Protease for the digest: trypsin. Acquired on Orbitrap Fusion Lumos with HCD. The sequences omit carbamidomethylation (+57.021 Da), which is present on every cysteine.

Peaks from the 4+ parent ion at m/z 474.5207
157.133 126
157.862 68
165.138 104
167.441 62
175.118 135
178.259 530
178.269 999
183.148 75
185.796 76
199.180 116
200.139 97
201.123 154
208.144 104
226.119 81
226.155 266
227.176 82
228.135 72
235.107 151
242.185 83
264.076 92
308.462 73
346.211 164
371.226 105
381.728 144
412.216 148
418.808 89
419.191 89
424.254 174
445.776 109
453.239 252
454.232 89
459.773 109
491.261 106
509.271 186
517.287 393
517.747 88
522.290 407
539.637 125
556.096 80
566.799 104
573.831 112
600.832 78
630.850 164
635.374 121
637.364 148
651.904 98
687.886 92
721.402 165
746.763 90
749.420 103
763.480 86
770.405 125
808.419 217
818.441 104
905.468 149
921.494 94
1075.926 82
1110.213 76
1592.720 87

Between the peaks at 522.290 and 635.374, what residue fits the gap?
The interval measures 113.084 and matches leucine or isoleucine (L/I), residue mass 113.084.

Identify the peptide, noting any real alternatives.
KPPAKDPLADLNIKDFL - high

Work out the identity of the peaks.
b2-H2O 208.144; b2 226.155; internal PAKD 412.216; b8^2+ 424.254; b9^2+ 459.773; internal PPAKD 509.271; b10^2+ 517.287; y4 522.290; b15^3+ 539.637; b11^2+ 573.831; b12^2+ 630.850; y5 635.374; b6 637.364; y6 749.420

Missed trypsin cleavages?
Yes; the enzyme missed 2, after K5 and K14.

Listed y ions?
y4, y5 and y6.

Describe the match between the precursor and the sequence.
Error -1.4 ppm vs. calculated m/z 474.5214.